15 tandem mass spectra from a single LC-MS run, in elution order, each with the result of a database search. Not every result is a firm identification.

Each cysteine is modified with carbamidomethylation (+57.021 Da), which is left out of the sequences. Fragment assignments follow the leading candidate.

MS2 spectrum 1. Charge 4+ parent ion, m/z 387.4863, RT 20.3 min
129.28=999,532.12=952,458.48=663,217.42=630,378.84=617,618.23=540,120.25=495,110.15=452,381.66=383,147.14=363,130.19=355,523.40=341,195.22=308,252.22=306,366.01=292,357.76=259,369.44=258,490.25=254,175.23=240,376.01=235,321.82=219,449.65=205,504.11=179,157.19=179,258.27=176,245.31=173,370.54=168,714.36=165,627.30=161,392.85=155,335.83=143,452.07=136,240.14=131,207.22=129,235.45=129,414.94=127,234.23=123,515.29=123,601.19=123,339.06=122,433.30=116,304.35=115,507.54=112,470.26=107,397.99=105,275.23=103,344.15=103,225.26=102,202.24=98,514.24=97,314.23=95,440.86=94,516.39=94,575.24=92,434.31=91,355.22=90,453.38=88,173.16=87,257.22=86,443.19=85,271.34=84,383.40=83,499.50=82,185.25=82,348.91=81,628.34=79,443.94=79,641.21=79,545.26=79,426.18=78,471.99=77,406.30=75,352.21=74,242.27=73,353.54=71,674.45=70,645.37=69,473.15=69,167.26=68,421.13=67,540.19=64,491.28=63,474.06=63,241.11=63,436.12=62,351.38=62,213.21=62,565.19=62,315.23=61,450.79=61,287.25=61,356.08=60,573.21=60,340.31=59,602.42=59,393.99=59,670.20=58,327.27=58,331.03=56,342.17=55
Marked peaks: 458.48 -> b9^2; 147.14 -> y1; 258.27 -> b2; 414.94 -> b8^2; 601.19 -> b12^2; 545.26 -> b5
Candidate sequences:
#1 EKVSTAVLSITAKAK isolated at M+1 (50%)
#2 QDLLFDISVLKKK (5%)

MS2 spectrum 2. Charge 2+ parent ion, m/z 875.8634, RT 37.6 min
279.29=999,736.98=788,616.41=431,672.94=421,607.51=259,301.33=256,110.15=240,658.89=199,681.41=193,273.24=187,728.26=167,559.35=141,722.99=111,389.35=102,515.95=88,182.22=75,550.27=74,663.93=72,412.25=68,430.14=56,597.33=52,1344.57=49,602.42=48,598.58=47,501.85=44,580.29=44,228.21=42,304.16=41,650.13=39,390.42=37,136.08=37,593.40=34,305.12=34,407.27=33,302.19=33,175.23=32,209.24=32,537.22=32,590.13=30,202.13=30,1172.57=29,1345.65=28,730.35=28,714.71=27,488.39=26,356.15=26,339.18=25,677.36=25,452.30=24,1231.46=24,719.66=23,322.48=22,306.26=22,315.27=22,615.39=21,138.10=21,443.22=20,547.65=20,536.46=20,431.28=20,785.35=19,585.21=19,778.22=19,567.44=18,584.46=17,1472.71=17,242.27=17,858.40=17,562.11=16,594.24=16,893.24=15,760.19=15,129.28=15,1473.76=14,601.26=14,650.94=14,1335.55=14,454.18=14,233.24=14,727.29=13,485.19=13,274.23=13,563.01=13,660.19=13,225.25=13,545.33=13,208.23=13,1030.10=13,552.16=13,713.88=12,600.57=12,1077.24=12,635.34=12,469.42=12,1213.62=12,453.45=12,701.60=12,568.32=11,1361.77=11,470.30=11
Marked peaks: 279.29 -> y2; 736.98 -> b12^2; 616.41 -> y5-H2O or b10^2; 672.94 -> b11^2; 607.51 -> b10-H2O^2; 301.33 -> b2; 273.24 -> a2; 559.35 -> b9^2; 389.35 -> y3-H2O; 515.95 -> b8^2; 182.22 -> y1; 412.25 -> b3-H2O; 1344.57 -> b11; 136.08 -> immonium Y; 407.27 -> y3; 590.13 -> b4; 1345.65 -> b11 isotope; 677.36 -> b5; 1231.46 -> b10
Candidate sequences:
#1 HYECSTDHSNLQPY (99%)

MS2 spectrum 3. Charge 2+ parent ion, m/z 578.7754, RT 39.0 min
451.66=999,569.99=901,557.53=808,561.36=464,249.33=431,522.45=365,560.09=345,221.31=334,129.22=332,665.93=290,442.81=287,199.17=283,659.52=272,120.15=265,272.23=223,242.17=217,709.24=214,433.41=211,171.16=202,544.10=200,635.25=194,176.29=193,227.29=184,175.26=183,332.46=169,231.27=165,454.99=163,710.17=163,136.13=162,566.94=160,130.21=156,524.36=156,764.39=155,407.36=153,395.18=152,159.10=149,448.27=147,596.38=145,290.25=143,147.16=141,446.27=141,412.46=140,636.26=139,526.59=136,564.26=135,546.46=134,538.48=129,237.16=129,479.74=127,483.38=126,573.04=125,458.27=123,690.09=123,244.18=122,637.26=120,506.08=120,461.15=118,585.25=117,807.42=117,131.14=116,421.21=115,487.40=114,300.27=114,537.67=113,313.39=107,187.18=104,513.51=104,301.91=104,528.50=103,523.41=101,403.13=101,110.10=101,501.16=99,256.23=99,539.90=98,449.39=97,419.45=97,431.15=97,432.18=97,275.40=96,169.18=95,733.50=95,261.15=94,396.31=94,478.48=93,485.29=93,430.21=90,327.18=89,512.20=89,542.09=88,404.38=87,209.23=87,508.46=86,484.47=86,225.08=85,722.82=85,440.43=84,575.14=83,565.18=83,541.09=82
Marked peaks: 569.99 -> parent-H2O^2; 249.33 -> b2; 522.45 -> b5; 221.31 -> a2; 433.41 -> y3; 175.26 -> y1; 231.27 -> b2-H2O; 407.36 -> b4; 807.42 -> y7; 523.41 -> b5 isotope
Candidate sequences:
#1 FTTGDAMSK(carb)R (90%)

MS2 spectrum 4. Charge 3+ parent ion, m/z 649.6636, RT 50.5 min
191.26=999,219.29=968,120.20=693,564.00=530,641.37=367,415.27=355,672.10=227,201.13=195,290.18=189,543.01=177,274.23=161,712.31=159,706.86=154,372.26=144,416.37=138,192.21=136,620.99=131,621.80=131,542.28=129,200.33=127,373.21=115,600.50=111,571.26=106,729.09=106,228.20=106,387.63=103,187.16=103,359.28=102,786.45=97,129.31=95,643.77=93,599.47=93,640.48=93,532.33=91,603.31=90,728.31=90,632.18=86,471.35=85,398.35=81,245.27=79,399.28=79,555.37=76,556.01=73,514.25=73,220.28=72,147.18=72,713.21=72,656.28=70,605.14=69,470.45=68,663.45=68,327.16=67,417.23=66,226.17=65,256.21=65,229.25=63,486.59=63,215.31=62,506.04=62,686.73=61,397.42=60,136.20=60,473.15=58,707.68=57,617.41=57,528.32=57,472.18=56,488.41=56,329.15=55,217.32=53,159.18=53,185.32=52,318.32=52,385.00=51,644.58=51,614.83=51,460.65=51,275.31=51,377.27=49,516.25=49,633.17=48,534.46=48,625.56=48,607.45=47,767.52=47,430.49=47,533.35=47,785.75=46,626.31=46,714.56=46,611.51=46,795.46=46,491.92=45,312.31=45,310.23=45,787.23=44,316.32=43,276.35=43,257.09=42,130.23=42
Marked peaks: 191.26 -> a2; 219.29 -> b2; 120.20 -> immonium F; 564.00 -> y9^2; 415.27 -> y3; 672.10 -> y11^2; 201.13 -> b2-H2O; 290.18 -> b3; 416.37 -> y3 isotope; 359.28 -> b4-H2O; 643.77 -> parent-H2O^3; 728.31 -> y12^2; 398.35 -> y3-NH3; 147.18 -> y1; 528.32 -> y4; 318.32 -> y2; 377.27 -> b4
Candidate sequences:
#1 AFASDITDPEEDKIPK(carb)K (80%)

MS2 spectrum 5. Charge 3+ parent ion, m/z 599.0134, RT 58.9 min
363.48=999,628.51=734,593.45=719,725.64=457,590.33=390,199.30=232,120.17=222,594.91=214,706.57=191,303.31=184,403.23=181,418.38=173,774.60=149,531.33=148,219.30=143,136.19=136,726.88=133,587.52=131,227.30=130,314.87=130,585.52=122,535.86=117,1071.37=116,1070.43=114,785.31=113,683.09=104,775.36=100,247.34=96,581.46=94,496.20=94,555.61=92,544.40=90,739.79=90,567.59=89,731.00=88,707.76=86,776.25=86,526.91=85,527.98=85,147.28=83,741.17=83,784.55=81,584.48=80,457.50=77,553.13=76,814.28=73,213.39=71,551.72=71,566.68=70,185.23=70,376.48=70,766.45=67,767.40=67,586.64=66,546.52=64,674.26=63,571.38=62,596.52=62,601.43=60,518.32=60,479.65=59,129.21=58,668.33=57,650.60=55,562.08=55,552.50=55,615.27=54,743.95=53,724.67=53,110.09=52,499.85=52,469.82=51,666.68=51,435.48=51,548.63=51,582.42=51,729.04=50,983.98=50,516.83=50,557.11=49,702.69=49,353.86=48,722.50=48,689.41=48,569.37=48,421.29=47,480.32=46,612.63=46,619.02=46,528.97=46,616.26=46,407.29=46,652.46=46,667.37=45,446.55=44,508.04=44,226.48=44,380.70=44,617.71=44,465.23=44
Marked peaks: 363.48 -> y7^2; 628.51 -> y6; 725.64 -> y7; 199.30 -> a2; 706.57 -> b6; 303.31 -> y3; 418.38 -> y4; 531.33 -> y5; 136.19 -> immonium Y; 227.30 -> b2; 314.87 -> y6^2; 535.86 -> b9^2; 785.31 -> y14^2; 707.76 -> b6 isotope; 526.91 -> b9-H2O^2; 584.48 -> b10^2; 650.60 -> y12^2
Candidate sequences:
#1 ILIRPLYSNPPLN(deam)GAR (90%)

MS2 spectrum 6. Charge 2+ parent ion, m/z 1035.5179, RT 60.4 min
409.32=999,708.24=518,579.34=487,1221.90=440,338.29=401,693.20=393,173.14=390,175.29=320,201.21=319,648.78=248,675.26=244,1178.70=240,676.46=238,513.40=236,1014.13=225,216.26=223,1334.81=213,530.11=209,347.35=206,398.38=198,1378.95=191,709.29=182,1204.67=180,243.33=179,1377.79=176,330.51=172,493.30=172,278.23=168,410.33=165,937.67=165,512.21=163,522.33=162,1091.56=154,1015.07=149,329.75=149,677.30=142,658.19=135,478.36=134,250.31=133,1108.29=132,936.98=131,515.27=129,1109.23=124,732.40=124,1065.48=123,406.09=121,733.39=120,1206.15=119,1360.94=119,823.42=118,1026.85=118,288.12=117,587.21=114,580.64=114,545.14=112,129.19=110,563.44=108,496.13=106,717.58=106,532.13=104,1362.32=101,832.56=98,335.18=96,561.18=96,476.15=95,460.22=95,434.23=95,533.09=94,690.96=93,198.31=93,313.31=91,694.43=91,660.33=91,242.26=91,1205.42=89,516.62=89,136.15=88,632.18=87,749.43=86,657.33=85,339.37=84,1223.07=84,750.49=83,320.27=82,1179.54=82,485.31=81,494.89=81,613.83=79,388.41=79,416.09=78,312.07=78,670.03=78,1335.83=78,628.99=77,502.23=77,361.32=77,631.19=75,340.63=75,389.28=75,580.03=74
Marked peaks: 409.32 -> y3; 708.24 -> y6; 579.34 -> y5; 1221.90 -> y10; 338.29 -> y2; 693.20 -> b6; 173.14 -> a2; 175.29 -> y1; 201.21 -> b2; 675.26 -> b6-H2O; 513.40 -> b5-NH3; 398.38 -> b4-H2O; 709.29 -> y6 isotope; 1204.67 -> y10-NH3; 1377.79 -> y12; 410.33 -> y3 isotope; 937.67 -> y8; 512.21 -> b5-H2O; 522.33 -> y4; 1091.56 -> y9-NH3; 732.40 -> b7-H2O; 823.42 -> y7; 1026.85 -> parent-H2O^2; 288.12 -> b3; 832.56 -> b8-NH3; 136.15 -> immonium Y; 1223.07 -> y10 isotope; 320.27 -> y2-H2O; 388.41 -> a4; 416.09 -> b4; 502.23 -> a5
Candidate sequences:
#1 SLSQNYGVLK(carb)NDEGIAYR (90%)

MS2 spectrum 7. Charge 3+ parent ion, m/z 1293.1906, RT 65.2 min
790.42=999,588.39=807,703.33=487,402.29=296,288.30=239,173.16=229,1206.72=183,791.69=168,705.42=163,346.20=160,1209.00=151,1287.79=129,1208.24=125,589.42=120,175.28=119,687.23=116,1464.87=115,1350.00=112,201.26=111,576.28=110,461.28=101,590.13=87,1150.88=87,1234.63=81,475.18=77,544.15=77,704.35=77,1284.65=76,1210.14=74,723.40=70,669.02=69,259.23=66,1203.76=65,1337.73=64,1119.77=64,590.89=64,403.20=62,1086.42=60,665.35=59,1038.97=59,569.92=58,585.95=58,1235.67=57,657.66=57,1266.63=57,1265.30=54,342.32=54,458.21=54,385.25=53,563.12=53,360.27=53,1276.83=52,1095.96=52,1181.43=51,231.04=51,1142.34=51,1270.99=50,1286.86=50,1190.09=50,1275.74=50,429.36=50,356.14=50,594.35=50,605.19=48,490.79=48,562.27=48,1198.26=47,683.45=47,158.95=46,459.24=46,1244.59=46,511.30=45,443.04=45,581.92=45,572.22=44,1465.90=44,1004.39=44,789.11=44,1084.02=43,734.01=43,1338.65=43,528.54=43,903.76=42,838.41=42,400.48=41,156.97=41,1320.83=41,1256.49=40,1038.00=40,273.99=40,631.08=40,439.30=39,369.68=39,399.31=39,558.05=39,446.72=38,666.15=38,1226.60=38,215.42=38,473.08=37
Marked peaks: 790.42 -> y6; 588.39 -> y4; 703.33 -> y5; 402.29 -> y3; 288.30 -> y2; 173.16 -> a2; 589.42 -> y4 isotope; 175.28 -> y1; 1464.87 -> y12; 201.26 -> b2; 1150.88 -> b20^2; 1234.63 -> y10; 704.35 -> y5 isotope; 1337.73 -> b12; 1119.77 -> y9; 403.20 -> y3 isotope; 665.35 -> b6; 1235.67 -> y10 isotope; 1465.90 -> y12 isotope; 1084.02 -> y18^2; 1338.65 -> b12 isotope
Candidate sequences:
#1 TVAQQHEEDGIEEEDDDDDEIDDDDTISDWNLR isolated at M+1 (60%)

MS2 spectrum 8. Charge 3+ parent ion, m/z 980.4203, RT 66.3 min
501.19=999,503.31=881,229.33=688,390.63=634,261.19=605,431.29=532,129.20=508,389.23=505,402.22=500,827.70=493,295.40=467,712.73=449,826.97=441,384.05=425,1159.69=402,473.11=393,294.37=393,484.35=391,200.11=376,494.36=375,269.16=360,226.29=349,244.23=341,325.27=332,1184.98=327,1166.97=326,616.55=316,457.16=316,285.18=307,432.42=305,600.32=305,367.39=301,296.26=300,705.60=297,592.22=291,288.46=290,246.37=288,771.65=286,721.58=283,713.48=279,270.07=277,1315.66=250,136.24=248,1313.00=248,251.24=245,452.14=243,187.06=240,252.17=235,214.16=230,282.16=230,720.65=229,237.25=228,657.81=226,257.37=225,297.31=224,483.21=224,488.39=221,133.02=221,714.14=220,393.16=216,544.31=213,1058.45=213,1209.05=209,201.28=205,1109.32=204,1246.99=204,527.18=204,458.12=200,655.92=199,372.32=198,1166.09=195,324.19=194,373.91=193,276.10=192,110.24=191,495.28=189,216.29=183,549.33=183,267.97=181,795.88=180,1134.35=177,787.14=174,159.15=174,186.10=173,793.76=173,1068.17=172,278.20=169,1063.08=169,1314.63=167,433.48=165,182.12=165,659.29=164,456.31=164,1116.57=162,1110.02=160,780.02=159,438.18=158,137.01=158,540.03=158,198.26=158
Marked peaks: 402.22 -> b4; 771.65 -> y13^2; 1313.00 -> y23^2; 393.16 -> y3; 1209.05 -> b22^2; 216.29 -> b2; 159.15 -> immonium W
Candidate sequences:
#1 SQVSEGPVEPSNWNQNSQSMETEMDK isolated at M+1 (15%)
#2 SQVSEGPVEPSNWN(deam)QNSQSMETEMDK (10%)
#3 SQVSEGPVEPSN(deam)WNQNSQSMETEMDK (5%)

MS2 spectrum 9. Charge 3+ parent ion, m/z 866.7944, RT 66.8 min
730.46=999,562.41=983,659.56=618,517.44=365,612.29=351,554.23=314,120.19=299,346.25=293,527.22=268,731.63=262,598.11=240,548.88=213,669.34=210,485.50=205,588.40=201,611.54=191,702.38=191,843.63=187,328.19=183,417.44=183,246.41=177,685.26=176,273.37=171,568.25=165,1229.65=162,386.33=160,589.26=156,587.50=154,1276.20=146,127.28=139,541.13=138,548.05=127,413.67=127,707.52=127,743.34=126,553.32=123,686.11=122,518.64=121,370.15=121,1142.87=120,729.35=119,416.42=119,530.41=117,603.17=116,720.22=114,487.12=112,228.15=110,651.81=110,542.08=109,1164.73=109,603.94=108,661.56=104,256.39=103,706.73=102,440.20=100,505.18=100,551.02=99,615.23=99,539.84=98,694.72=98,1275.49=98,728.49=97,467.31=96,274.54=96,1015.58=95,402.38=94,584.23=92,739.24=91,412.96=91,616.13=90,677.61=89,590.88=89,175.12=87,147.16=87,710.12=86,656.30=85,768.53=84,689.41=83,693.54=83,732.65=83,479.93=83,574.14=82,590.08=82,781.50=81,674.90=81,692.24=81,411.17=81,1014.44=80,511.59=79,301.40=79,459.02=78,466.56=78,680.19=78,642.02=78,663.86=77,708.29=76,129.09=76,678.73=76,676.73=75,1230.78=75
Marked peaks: 730.46 -> y8; 562.41 -> b11^2; 659.56 -> y7; 517.44 -> y5; 612.29 -> b12^2; 120.19 -> immonium F; 731.63 -> y8 isotope; 588.40 -> y6; 843.63 -> y9; 246.41 -> y2; 273.37 -> b2; 1229.65 -> y14; 518.64 -> y5 isotope; 1142.87 -> y13; 416.42 -> y4; 530.41 -> b4; 402.38 -> b3; 147.16 -> y1; 1014.44 -> y11; 301.40 -> b5^2; 680.19 -> y15-H2O^2; 129.09 -> y1-H2O; 1230.78 -> y14 isotope
Candidate sequences:
#1 TK(carb)EQASHLGGAVFSGAGNIAAATGLVK (80%)

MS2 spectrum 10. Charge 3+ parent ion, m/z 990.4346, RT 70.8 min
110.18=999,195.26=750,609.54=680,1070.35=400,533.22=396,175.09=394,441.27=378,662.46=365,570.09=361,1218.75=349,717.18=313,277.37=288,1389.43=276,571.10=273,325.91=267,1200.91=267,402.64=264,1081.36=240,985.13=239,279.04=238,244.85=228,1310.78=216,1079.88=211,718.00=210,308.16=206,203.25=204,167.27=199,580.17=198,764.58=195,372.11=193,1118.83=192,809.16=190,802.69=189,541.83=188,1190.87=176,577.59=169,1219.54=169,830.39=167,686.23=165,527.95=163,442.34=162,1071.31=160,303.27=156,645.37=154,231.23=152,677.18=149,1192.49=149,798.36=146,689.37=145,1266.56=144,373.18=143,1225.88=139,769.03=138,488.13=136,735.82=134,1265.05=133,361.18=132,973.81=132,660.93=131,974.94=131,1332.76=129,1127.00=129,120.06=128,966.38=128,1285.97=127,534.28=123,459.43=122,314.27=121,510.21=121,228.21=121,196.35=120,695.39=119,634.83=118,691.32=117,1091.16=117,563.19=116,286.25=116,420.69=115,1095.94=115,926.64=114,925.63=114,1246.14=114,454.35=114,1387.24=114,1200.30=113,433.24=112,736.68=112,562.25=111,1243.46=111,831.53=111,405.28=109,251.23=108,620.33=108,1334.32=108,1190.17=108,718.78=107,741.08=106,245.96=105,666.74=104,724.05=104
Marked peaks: 110.18 -> immonium H; 195.26 -> b2; 609.54 -> y10^2; 1070.35 -> y18^2; 533.22 -> y4; 175.09 -> y1; 441.27 -> b4; 662.46 -> y5; 570.09 -> b5; 1218.75 -> b21^2; 717.18 -> b6; 308.16 -> b3-H2O; 830.39 -> b7; 303.27 -> y2; 1332.76 -> y11; 120.06 -> immonium F; 534.28 -> y4 isotope; 459.43 -> b8^2; 1200.30 -> y20^2; 831.53 -> b7 isotope
Candidate sequences:
#1 HGMDEFISSNPCNFDHASLFEMVQR isolated at M+1 (35%)
#2 HGMDEFISSNPCN(deam)FDHASLFEMVQR (30%)
#3 HGMDEFISSN(deam)PCNFDHASLFEMVQR (10%)

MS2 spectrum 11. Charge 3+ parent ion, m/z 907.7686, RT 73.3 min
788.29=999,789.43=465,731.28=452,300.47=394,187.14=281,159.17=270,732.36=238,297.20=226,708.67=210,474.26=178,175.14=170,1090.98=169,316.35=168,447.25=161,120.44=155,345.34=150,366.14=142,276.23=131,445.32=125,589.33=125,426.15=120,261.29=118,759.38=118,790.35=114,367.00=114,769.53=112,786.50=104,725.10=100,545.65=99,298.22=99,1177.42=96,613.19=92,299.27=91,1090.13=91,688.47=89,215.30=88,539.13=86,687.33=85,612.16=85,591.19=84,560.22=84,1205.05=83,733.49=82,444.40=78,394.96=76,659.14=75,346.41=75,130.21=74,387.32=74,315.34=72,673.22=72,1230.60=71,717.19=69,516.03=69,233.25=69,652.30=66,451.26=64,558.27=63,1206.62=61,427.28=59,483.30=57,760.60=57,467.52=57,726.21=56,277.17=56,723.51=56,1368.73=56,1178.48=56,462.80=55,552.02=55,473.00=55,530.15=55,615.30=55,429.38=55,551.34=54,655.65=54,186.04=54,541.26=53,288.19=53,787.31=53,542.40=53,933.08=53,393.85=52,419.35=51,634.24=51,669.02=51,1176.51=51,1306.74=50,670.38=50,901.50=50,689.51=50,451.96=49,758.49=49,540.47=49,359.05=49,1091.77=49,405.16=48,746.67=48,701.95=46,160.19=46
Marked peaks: 788.29 -> y7; 789.43 -> y7 isotope; 731.28 -> y6; 187.14 -> a2 or b4^2; 159.17 -> immonium W; 732.36 -> y6 isotope; 708.67 -> b13^2; 474.26 -> y4; 175.14 -> y1; 345.34 -> y3; 366.14 -> y6^2; 786.50 -> b8; 215.30 -> b2; 687.33 -> b7; 558.27 -> b6; 615.30 -> b12^2; 541.26 -> b6-NH3; 288.19 -> y2; 787.31 -> b8 isotope; 634.24 -> y5; 1176.51 -> y10; 670.38 -> b7-NH3
Candidate sequences:
#1 ITGTNAEVM(ox)PAQWEFQIGPCEGIR isolated at M+1 (75%)
#2 ITGTNAEVM(ox)PAQWEFQ(deam)IGPCEGIR (10%)

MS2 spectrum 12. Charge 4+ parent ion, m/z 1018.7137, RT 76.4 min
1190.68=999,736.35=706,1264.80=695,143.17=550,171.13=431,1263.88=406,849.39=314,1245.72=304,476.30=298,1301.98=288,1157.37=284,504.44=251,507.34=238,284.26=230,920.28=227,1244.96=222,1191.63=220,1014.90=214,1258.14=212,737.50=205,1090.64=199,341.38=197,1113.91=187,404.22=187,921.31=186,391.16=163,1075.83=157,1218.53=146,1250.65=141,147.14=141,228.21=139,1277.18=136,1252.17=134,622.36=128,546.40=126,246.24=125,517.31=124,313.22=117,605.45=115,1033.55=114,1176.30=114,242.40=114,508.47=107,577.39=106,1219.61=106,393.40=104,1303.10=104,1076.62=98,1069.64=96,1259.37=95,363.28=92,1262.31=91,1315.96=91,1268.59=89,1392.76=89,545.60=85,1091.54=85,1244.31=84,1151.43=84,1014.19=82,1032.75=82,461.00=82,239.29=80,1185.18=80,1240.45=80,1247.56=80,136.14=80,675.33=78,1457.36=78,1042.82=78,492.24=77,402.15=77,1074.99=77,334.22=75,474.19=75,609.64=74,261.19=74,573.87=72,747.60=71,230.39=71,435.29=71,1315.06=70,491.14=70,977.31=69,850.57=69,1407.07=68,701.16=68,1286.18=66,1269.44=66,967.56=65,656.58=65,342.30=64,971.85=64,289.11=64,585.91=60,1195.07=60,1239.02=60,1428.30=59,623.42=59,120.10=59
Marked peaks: 1190.68 -> y33^3; 736.35 -> y6; 143.17 -> a2; 171.13 -> b2; 1263.88 -> y35^3; 849.39 -> b8 or y7; 1245.72 -> b12-NH3; 476.30 -> a5; 504.44 -> b5; 507.34 -> y4; 284.26 -> b3; 737.50 -> y6 isotope; 1090.64 -> y10; 341.38 -> b4; 1218.53 -> y12; 147.14 -> y1; 228.21 -> y2-H2O; 1252.17 -> b23-H2O^2; 622.36 -> y5; 246.24 -> y2; 517.31 -> y9^2; 313.22 -> a4; 605.45 -> b6; 1033.55 -> y9; 508.47 -> y4 isotope; 577.39 -> a6; 1219.61 -> y12 isotope; 393.40 -> y3; 1091.54 -> y10 isotope; 1032.75 -> y29^3; 461.00 -> y8^2; 136.14 -> immonium Y; 623.42 -> y5 isotope; 120.10 -> immonium F
Candidate sequences:
#1 GILGYTEDQVVSCDFNSNSHSSTFDAGAGIALNDNFVK and a sodium ion in place of a proton (+21.982 Da), position not fixed by the fragments (90%)

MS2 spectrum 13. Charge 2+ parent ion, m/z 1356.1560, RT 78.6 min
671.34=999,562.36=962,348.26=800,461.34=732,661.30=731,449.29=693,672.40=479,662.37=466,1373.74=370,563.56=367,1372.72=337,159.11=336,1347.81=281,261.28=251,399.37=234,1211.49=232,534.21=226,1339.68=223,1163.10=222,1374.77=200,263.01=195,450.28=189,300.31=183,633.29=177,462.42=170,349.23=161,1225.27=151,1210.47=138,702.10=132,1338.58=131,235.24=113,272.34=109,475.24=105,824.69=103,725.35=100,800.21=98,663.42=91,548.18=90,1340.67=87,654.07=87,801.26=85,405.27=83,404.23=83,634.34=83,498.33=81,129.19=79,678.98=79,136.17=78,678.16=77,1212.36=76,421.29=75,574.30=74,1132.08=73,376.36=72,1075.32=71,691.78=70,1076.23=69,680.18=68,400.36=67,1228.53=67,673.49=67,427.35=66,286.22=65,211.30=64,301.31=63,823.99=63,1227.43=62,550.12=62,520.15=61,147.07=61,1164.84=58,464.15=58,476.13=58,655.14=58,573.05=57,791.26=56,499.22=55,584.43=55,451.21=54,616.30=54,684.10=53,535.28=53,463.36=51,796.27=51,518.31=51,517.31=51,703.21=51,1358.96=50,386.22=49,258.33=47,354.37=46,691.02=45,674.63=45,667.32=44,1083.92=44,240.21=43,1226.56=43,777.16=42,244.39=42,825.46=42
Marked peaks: 671.34 -> y6; 562.36 -> b4; 348.26 -> y3; 461.34 -> y4; 661.30 -> b5; 449.29 -> b3; 672.40 -> y6 isotope; 1372.72 -> y12; 159.11 -> immonium W; 261.28 -> y2; 1211.49 -> b9; 1339.68 -> b10; 450.28 -> b3 isotope; 462.42 -> y4 isotope; 1225.27 -> y20^2; 235.24 -> a2; 1340.67 -> b10 isotope; 129.19 -> y1-H2O; 1212.36 -> b9 isotope; 421.29 -> a3; 574.30 -> y5; 1132.08 -> y19^2; 147.07 -> y1
Candidate sequences:
#1 YVWLVYEQ(deam)EQPLSCDEPILSNK (30%)
#2 YVWLVYEQEQ(deam)PLSCDEPILSNK (15%)
#3 YVWLVYEQEQPLSCDEPILSNK isolated at M+1 (15%)
#4 YVWLVYEQEQPLSCDEPILSN(deam)K (5%)

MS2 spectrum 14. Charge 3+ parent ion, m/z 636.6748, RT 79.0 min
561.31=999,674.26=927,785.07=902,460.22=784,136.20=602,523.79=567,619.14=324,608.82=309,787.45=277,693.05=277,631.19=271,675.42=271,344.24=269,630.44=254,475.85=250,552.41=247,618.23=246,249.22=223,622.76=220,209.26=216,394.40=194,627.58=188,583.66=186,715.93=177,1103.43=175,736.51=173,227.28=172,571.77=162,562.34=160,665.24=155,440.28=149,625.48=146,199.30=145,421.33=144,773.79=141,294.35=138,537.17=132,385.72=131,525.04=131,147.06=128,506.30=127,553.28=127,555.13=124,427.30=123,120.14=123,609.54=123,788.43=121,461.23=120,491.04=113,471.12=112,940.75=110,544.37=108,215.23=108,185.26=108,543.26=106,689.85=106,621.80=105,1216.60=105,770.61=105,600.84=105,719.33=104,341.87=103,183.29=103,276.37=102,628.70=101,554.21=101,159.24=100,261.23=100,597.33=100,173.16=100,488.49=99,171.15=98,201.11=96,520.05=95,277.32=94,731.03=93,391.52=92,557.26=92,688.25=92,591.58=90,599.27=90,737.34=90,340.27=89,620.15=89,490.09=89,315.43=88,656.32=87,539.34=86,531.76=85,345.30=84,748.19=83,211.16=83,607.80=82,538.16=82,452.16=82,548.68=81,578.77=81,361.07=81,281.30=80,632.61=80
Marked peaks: 561.31 -> y5; 674.26 -> y6; 785.07 -> y14^2; 460.22 -> y4; 136.20 -> immonium Y; 608.82 -> b11-H2O^2; 787.45 -> y7; 693.05 -> y12^2; 675.42 -> y6 isotope; 475.85 -> y8^2; 736.51 -> y13^2; 562.34 -> y5 isotope; 147.06 -> y1; 461.23 -> y4 isotope; 543.26 -> y5-H2O; 1216.60 -> b11-H2O; 340.27 -> b3; 656.32 -> y6-H2O
Candidate sequences:
#1 EPLPSLEAVYLITPSEK, carrying a sodium ion in place of a proton (+21.982 Da) at an undetermined site (90%)

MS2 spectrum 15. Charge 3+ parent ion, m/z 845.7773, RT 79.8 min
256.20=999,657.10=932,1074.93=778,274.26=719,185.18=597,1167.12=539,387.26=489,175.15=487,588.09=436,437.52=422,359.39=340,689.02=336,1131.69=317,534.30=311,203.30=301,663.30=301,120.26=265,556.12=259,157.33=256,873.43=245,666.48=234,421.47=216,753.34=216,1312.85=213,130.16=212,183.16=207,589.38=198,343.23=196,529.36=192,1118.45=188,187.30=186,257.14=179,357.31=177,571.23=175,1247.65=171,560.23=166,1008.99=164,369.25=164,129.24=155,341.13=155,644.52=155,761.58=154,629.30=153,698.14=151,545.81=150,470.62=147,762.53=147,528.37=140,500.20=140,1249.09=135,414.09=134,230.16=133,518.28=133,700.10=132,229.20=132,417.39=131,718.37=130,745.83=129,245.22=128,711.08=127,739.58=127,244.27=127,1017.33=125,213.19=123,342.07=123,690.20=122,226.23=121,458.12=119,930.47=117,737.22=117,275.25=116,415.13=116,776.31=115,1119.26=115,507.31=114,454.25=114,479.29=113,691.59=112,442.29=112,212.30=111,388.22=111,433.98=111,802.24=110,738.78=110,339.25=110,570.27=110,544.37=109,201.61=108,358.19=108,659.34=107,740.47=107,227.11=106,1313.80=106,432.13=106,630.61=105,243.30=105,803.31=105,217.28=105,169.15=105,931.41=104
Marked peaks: 256.20 -> y2-H2O or b3-H2O; 1074.93 -> y19^2; 274.26 -> y2; 185.18 -> b2-H2O; 387.26 -> b4; 175.15 -> y1; 588.09 -> b11^2; 437.52 -> y7^2; 534.30 -> y4; 203.30 -> b2; 663.30 -> y5; 120.26 -> immonium F; 873.43 -> y7; 421.47 -> y3; 589.38 -> b6; 571.23 -> b6-H2O; 1247.65 -> y11; 1008.99 -> y18^2; 369.25 -> b4-H2O; 644.52 -> b12^2; 518.28 -> b5; 930.47 -> y8; 776.31 -> y6; 388.22 -> b4 isotope
Candidate sequences:
#1 TTAIMADNIDKIETSGPLELFVR isolated at M+1 (65%)
#2 TTAIMADN(deam)IDKIETSGPLELFVR (20%)

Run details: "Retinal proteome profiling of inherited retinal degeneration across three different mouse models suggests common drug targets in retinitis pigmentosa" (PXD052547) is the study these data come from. Biological source: Mus musculus. Sample conditions: material: retina; genotype: RhoP23H/WT heterozygous; health: retinitis pigmentosa model (autosomal dominant). Proteolysis was carried out with trypsin. The instrument was Orbitrap Fusion Lumos, and the fragmentation method was HCD. Fragment tolerance: 0.5 m/z.